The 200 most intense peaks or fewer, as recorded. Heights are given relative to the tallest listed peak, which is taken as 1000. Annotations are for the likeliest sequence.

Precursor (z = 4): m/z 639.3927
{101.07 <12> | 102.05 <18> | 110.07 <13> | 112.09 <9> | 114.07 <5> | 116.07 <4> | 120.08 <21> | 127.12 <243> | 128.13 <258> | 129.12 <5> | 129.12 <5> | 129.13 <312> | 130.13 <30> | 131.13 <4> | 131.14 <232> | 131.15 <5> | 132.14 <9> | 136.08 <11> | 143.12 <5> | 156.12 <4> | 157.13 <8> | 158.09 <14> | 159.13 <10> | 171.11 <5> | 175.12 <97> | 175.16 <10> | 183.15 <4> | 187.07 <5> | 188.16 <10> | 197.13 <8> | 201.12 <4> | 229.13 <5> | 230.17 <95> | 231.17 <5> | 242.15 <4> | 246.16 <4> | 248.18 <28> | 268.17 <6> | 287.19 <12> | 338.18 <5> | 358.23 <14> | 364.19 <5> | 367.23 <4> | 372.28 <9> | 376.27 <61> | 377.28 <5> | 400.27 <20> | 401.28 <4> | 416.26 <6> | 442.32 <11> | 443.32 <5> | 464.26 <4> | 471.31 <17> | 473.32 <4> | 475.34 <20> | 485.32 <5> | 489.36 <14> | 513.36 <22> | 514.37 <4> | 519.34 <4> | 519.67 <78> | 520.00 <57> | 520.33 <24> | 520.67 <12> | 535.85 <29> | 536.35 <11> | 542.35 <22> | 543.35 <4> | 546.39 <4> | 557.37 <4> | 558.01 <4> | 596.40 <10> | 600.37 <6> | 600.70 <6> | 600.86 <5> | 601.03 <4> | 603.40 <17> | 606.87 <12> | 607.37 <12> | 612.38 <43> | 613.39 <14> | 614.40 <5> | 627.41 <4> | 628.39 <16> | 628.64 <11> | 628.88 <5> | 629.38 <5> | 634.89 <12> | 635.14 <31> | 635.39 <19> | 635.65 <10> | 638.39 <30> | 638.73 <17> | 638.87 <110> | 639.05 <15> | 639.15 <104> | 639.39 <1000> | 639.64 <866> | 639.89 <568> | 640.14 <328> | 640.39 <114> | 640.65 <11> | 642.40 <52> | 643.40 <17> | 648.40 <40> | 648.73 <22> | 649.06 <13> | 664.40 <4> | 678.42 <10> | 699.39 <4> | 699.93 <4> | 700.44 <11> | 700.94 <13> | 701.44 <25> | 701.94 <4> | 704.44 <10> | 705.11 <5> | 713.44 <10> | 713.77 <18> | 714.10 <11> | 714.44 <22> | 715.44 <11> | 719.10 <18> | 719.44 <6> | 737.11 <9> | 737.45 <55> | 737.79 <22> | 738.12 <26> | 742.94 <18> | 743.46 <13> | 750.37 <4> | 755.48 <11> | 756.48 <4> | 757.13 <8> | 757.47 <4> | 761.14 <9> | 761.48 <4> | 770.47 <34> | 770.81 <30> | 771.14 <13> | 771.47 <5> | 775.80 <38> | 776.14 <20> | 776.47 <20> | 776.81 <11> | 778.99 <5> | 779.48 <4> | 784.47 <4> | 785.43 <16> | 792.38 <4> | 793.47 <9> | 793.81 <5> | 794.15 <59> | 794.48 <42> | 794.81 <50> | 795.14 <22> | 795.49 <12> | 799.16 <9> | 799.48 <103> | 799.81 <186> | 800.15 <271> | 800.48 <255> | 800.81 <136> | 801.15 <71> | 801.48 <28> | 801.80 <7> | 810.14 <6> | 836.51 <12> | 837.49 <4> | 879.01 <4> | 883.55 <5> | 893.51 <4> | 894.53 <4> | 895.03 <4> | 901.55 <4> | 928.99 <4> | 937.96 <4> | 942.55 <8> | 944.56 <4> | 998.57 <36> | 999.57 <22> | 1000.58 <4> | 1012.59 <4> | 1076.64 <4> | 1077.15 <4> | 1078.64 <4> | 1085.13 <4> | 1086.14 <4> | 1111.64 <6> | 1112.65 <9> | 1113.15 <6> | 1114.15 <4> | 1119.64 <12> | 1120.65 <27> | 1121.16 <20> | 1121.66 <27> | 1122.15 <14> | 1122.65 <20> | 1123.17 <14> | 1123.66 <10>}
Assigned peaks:
175.12	y1
246.16	y2
416.26	y4
612.38	y6
485.32	y7^2
535.85	y8^2
600.37	y9^2
778.99	y10^2
519.67	y10^3
836.51	y11^2
558.01	y11^3
719.10	y15^3
287.19	b1
400.27	b2
513.36	b3
642.40	b4
755.48	b5
883.55	b6
998.57	b7
678.42	b8^2
742.94	b9^2
793.47	b10^2
648.40	b11^3
713.77	b13^3
737.45	b14^3
770.47	b15^3
794.15	b16^3
158.09	y1-17
229.13	y2-17
1012.59	y14-18^2
372.28	a2
634.89	parent-18^4
635.14	parent-17^4
639.39	parent^4
242.15	int AVA
268.17	int PVA
101.07	immonium Q
102.05	immonium E
112.09	immonium R-17
230.17	intact tag
127.12	reporter ion
128.13	reporter ion
129.13	reporter ion
130.13	reporter ion
131.13	reporter ion
131.14	reporter ion
131.15	reporter ion
132.14	reporter ion 13C
231.17	intact tag 13C
401.28	b2 13C
514.37	b3 13C
520.00	y10^3 13C
520.33	y10^3 13C2
520.67	y10^3 13C3
536.35	y8^2 13C
600.86	y9^2 13C
613.39	y6 13C
635.39	parent-17^4 13C
639.64	parent^4 13C
639.89	parent^4 13C2
640.14	parent^4 13C3
643.40	b4 13C
648.73	b11^3 13C
649.06	b11^3 13C2
714.10	b13^3 13C
714.44	b13^3 13C2
737.79	b14^3 13C
738.12	b14^3 13C2
756.48	b5 13C
770.81	b15^3 13C
771.14	b15^3 13C2
771.47	b15^3 13C3
794.48	b16^3 13C
794.81	b16^3 13C2
999.57	b7 13C
1000.58	b7 13C2
Possible sequences:
1. [+229.1629]-GLLELQDK[+229.1629]ETK[+229.1629]PVAVAR | high
Modifications: a TMT 6/10/11-plex tag on the N-terminus, a TMT 6/10/11-plex tag on K8 and a TMT 6/10/11-plex tag on K11
Precursor error: -1.8 ppm
Share of listed intensity explained: 68%
Bond coverage: 15 of 16
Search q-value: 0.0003
Measured neutral mass: 2553.542 Da
Order not shown by the fragments: P12-V13

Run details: The analysed material came from Qipengyuania flava. Experimental condition: strain: 21-3; genome: CP032228; material: cells; genotype: wild type; medium: 2216E marine broth in artificial seawater. Protein digestion was performed with trypsin. Spectra from Q Exactive Plus, fragmentation method HCD.